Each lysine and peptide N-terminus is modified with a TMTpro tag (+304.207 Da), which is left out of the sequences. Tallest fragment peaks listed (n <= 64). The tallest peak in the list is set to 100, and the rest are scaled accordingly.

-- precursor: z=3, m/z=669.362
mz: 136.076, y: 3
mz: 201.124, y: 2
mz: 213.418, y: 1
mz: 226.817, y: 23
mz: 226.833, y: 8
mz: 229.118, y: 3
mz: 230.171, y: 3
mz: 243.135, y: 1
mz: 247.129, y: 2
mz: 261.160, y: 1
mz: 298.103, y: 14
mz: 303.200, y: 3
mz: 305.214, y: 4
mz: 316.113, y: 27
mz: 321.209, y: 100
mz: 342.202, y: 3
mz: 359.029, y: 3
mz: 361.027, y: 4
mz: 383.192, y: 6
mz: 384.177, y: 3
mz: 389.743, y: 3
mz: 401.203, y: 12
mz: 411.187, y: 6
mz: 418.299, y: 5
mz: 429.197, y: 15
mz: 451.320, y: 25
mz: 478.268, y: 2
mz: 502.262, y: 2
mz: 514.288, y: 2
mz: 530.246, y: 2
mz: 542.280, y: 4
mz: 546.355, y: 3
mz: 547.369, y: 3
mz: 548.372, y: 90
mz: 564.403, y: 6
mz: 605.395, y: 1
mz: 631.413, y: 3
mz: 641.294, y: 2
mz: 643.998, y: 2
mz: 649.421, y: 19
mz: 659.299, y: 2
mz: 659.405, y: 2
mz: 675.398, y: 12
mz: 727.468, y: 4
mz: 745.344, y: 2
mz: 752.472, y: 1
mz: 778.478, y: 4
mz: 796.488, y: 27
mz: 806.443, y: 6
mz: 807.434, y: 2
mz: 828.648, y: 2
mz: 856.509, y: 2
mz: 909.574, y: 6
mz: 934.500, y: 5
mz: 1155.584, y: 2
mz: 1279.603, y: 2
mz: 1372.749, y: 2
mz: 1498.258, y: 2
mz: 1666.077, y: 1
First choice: LQEMQSEEYLK, 0.90
Modified residues: only the fixed ones | Elemental formula: C76[13C]14H146N16[15N]4O28S | Theoretical neutral mass: 2005.0687 Da | Neutral mass: 2005.064 Da | Order not fixed by the main ion series: S6-E7
Peaks accounted for:
mz: 136.076, y: 3, ion: Y immonium
mz: 201.124, y: 2, ion: ?
mz: 213.418, y: 1, ion: ?
mz: 226.817, y: 23, ion: ?
mz: 226.833, y: 8, ion: ?
mz: 229.118, y: 3, ion: ?
mz: 230.171, y: 3, ion: ?
mz: 243.135, y: 1, ion: ?
mz: 247.129, y: 2, ion: ?
mz: 261.160, y: 1, ion: ?
mz: 298.103, y: 14, ion: ?
mz: 303.200, y: 3, ion: ?
mz: 305.214, y: 4, ion: intact tag
mz: 316.113, y: 27, ion: ?
mz: 321.209, y: 100, ion: ?
mz: 342.202, y: 3, ion: ?
mz: 359.029, y: 3, ion: ?
mz: 361.027, y: 4, ion: ?
mz: 383.192, y: 6, ion: ?
mz: 384.177, y: 3, ion: ?
mz: 389.743, y: 3, ion: ?
mz: 401.203, y: 12, ion: ?
mz: 411.187, y: 6, ion: ?
mz: 418.299, y: 5, ion: b(1)
mz: 429.197, y: 15, ion: ?
mz: 451.320, y: 25, ion: y(1)
mz: 478.268, y: 2, ion: ?
mz: 502.262, y: 2, ion: ?
mz: 514.288, y: 2, ion: ?
mz: 530.246, y: 2, ion: ?
mz: 542.280, y: 4, ion: ?
mz: 546.355, y: 3, ion: b(2)
mz: 547.369, y: 3, ion: ?
mz: 548.372, y: 90, ion: ?
mz: 564.403, y: 6, ion: y(2)
mz: 605.395, y: 1, ion: ?
mz: 631.413, y: 3, ion: ?
mz: 641.294, y: 2, ion: ?
mz: 643.998, y: 2, ion: ?
mz: 649.421, y: 19, ion: ?
mz: 659.299, y: 2, ion: ?
mz: 659.405, y: 2, ion: ?
mz: 675.398, y: 12, ion: b(3)
mz: 727.468, y: 4, ion: y(3)
mz: 745.344, y: 2, ion: ?
mz: 752.472, y: 1, ion: ?
mz: 778.478, y: 4, ion: ?
mz: 796.488, y: 27, ion: ?
mz: 806.443, y: 6, ion: b(4)
mz: 807.434, y: 2, ion: ?
mz: 828.648, y: 2, ion: ?
mz: 856.509, y: 2, ion: y(4)
mz: 909.574, y: 6, ion: ?
mz: 934.500, y: 5, ion: b(5)
mz: 1155.584, y: 2, ion: ?
mz: 1279.603, y: 2, ion: b(8)
mz: 1372.749, y: 2, ion: ?
mz: 1498.258, y: 2, ion: ?
mz: 1666.077, y: 1, ion: ?

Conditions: Proteolysis was carried out with trypsin. MS instrument: Orbitrap Fusion Lumos.